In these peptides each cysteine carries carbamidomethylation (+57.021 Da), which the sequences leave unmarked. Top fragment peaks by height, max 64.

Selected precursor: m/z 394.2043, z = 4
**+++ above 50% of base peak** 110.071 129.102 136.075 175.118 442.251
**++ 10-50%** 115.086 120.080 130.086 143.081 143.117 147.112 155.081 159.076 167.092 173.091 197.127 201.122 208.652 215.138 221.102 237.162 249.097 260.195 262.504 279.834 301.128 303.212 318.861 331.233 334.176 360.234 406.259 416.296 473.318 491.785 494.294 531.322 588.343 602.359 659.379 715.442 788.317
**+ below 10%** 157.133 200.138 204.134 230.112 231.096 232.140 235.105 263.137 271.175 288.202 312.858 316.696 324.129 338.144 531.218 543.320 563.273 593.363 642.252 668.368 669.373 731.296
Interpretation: EDLSVEEAIDLGKR 90%
Mods: none | Calculated monoisotopic mass: 1572.7995 Da | Matched intensity: 23% | Protein match: proteasome endopeptidase complex (PTTT1_LOCUS38159, A0A8J9X507) | Residues: 172-185 | Protein's organism: Phaeodactylum tricornutum | Observed mass: 1572.788 Da
Fragment matches: y1+ (175.12), y2+ (303.21), y3+ (360.23), y4+ (473.32), y4++ (237.16), y5+ (588.34), y8-H2O++ (442.25)

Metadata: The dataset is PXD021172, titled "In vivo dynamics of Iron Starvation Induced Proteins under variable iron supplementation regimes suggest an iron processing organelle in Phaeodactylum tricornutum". Organism: Phaeodactylum tricornutum. Experimental condition: material: cells. Protease for the digest: trypsin. Spectra from Q Exactive Plus.